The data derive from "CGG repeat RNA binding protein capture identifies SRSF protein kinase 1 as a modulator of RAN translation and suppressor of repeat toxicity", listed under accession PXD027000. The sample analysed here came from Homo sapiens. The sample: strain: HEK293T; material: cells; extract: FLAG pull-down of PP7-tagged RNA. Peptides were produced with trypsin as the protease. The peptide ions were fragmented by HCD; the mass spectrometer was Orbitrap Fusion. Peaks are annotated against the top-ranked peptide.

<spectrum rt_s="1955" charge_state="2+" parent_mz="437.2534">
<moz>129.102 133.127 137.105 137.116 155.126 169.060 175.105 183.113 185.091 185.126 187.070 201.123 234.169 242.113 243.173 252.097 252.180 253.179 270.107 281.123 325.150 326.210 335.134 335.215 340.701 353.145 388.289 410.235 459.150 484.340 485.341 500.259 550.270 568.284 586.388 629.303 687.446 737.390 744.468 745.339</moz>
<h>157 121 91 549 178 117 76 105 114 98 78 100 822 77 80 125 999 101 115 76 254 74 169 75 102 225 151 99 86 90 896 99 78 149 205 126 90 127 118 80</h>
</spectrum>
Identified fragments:
y1 +K(+8): 155.126
y2 +P: 252.180
y3 +K(+8): 388.289
y4 +P: 485.341
y4++: 243.173
y5 +T: 586.388
y6 +T: 687.446
y7 +G: 744.468
b2 +EG: 187.070
y1-H2O: 137.116
y2-H2O: 234.169
y6-H2O++: 335.215
b2-H2O: 169.060
b3-H2O: 270.107
Possible peptides: {"EGTTPK(+8)PK(+8)": "99%"}
Calculated mass: 872.4938 Da
Mass error: -1.8 ppm
Cleavages seen: 7 of 7
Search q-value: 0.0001
Taxon: Homo sapiens
Precursor neutral mass: 872.492 Da